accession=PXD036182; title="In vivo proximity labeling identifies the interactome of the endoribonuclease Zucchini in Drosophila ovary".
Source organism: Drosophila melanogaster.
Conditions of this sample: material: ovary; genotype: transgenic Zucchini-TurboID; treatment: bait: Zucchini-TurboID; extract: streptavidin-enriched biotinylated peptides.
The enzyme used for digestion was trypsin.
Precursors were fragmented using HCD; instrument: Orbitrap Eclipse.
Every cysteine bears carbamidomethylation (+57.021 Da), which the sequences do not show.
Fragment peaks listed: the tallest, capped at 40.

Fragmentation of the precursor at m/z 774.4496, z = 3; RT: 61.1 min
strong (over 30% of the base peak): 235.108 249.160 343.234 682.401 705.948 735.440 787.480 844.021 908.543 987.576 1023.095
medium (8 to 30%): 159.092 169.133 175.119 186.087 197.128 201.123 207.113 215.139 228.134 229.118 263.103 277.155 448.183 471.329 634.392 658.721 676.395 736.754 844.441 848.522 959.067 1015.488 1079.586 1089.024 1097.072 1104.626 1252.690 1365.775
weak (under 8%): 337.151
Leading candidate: LYAGTELYGKTLAVLGLGRIGR (prob. 0.90)
PTMs: none; Chemical formula: C106H177N29O29; Calculated mass: 2320.3267 Da; Intensity explained: 65%; Bonds covered: 9 of 21; Source protein: GH03305p (Phgdh, Q9VKI8); Protein's organism: Drosophila melanogaster; Residues whose order the peaks leave open: G9-G21
Marked peaks: {"175.119": "y1", "197.128": "int. TL-H2O", "207.113": "int. YA-CO", "215.139": "int. TL", "228.134": "int. GLG", "235.108": "int. YA", "249.160": "a2", "277.155": "b2", "658.721": "y19+++", "682.401": "y20+++", "705.948": "y14++", "736.754": "y21+++", "787.480": "y15++", "844.021": "y16++", "908.543": "y17++", "959.067": "y18++", "987.576": "y19++", "1023.095": "y20++", "1104.626": "y21++"}
Probably co-isolated: DFGQVEVKPEMIGHYLGEFALTYKPVK (4+), giving b2 263.103, y3 343.234, b4 448.183, y4 471.329, y5 634.392, y6 735.440, y7 848.522, y11 1252.690, y12 1365.775